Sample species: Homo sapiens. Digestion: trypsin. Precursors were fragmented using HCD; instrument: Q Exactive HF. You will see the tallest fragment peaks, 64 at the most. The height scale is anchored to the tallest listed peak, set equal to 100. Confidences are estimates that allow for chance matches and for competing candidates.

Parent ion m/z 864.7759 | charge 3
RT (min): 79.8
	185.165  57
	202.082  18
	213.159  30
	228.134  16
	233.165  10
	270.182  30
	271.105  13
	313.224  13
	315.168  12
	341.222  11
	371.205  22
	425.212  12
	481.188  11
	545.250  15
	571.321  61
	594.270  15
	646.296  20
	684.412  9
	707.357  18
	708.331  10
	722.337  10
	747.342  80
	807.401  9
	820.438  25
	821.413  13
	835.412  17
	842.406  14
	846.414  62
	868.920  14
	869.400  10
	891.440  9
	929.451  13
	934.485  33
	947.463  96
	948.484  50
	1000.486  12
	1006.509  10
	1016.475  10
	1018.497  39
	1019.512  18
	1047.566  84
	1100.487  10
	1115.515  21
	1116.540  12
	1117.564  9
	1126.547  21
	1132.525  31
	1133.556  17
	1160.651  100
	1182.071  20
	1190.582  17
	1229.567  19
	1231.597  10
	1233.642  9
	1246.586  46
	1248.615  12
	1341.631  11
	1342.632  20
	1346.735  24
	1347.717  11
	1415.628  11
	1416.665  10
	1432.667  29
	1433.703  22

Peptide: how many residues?
The peptide has 23 residues.

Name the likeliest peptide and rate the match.
IVGAPMHDLLLWNNATVTTC(pam)HSK, probability 90%

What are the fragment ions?
y3+ at 371.205, y4+ at 545.250, y5+ at 646.296, y6+ at 747.342, y7+ at 846.414, y8+ at 947.463, y9+ at 1018.497, y11+ at 1246.586, y12+ at 1432.667, y19++ at 1126.547, y21++ at 1190.582, b2+ at 213.159, b3+ at 270.182, b4+ at 341.222, b9+ at 934.485, b10+ at 1047.566, b11+ at 1160.651, b12+ at 1346.735, y8-H2O+ at 929.451, y9-H2O+ at 1000.486, y10-NH3+ at 1115.515, y11-NH3+ at 1229.567, y12-NH3+ at 1415.628, y12-NH3++ at 708.331, y21-NH3++ at 1182.071, y22-NH3++ at 1231.597, a2+ at 185.165, a4+ at 313.224, int(VGA) at 228.134, int(PMHD) at 481.188, int(PMHDL) at 594.270, int(PMHDLL) at 707.357

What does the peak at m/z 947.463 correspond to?
The peak at m/z 947.463 is assigned to y8+, which represents the last 8 residues (TVTTCHSK), charge 1+.

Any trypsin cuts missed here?
There are none.